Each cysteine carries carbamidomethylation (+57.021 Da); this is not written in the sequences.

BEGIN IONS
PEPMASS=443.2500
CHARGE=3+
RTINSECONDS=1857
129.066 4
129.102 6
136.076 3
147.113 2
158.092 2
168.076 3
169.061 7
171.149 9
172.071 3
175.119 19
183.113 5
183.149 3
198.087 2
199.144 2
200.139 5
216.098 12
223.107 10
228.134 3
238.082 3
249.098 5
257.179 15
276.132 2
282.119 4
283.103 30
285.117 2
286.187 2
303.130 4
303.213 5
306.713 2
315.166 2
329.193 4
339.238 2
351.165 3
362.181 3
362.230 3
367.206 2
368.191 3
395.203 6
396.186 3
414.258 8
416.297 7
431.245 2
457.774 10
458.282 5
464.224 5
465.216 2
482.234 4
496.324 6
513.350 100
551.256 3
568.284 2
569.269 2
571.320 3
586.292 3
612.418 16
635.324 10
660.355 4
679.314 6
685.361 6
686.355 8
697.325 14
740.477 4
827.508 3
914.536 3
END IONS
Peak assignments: {"y1 +R": 175.119, "y2 +K": 303.213, "y3 +L": 416.297, "y4 +P": 513.350, "y4++": 257.179, "y5 +V": 612.418, "y5++": 306.713, "y6 +Q": 740.477, "y7 +S": 827.508, "y7++": 414.258, "y8 +S": 914.536, "y8++": 457.774, "y2-NH3": 286.187, "y3-NH3++": 200.139, "y4-NH3": 496.324, "y6-NH3++": 362.230, "b2-H2O": 168.076, "b2-NH3": 169.061, "b3-H2O": 282.119, "b3-NH3": 283.103, "b4-H2O": 395.203, "b4-NH3": 396.186, "b5-H2O": 482.234, "b6-H2O": 569.269, "b7-H2O": 697.325, "a2": 158.092, "int(GN)": 172.071, "int(SQ-H2O)": 198.087, "int(SQ)": 216.098, "int(NL)": 228.134, "int(SSQ-H2O)": 285.117, "int(SSQ)": 303.130, "int(NLS)": 315.166, "int(PLK)": 339.238}
Putative IDs:
1. QGNLSSQVPLKR as its M+1 isotope - good
Theoretical neutral mass: 1325.7415 Da
Bonds covered: 8 of 11
Protein match: DNA-dependent protein kinase catalytic subunit (PRKDC, P78527)
Organism: Homo sapiens
Precursor neutral mass: 1326.728 Da (M+1 peak)
Residues the ladder does not order: Q1-L4

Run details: Sample from Homo sapiens. Digestion enzyme: trypsin. How were the ions fragmented? By HCD.